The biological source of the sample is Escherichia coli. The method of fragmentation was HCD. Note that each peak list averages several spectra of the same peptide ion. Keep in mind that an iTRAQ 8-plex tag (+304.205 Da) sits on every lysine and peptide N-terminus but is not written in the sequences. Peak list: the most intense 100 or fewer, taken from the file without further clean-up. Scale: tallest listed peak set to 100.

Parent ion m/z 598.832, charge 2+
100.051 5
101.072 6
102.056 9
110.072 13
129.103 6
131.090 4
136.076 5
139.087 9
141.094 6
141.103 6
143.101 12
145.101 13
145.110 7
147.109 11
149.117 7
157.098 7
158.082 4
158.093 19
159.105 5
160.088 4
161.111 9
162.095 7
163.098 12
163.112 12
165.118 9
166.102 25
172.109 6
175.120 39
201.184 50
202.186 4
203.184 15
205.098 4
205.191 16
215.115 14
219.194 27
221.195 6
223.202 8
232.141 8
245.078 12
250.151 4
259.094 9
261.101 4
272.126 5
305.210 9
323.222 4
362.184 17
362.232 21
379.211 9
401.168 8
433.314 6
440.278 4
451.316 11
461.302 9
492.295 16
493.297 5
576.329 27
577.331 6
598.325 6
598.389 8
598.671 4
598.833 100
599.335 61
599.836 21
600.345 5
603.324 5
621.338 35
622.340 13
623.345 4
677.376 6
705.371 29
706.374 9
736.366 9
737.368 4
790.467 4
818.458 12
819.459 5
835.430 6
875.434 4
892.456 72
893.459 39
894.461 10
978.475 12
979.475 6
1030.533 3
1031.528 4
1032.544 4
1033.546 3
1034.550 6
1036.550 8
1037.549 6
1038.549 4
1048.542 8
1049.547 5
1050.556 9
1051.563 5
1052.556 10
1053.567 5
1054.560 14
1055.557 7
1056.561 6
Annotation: 175.12 [y1] | 232.14 [y2] | 379.21 [y3] | 492.30 [y4] | 621.34 [y5] | 736.37 [y6] | 835.43 [y7] | 362.23 [b1] | 461.30 [b2] | 576.33 [b3] | 705.37 [b4] | 818.46 [b5] | 158.09 [y1-NH3] | 215.12 [y2-NH3] | 362.18 [y3-NH3] | 603.32 [y5-H2O] | 433.31 [a2] | 677.38 [a4] | 790.47 [a5] | 598.83 [parent(2+)] | 102.06 [imm. E] | 305.21 [cleaved tag] | 493.30 [y4 iso1] | 577.33 [b3 iso1] | 599.34 [parent(2+) iso1] | 599.84 [parent(2+) iso2] | 600.35 [parent(2+) iso3] | 622.34 [y5 iso1] | 623.35 [y5 iso2] | 706.37 [b4 iso1] | 737.37 [y6 iso1] | 819.46 [b5 iso1]
Possible identities:
#1 GVDEIFGR - high, 99%
Mods: only the fixed ones | Formula: C46[13C]7H85N14[15N]O16 | Matched intensity: 45% | Bond coverage: 7 of 7 | Protein's organism: Escherichia coli | Residues the ladder does not order: none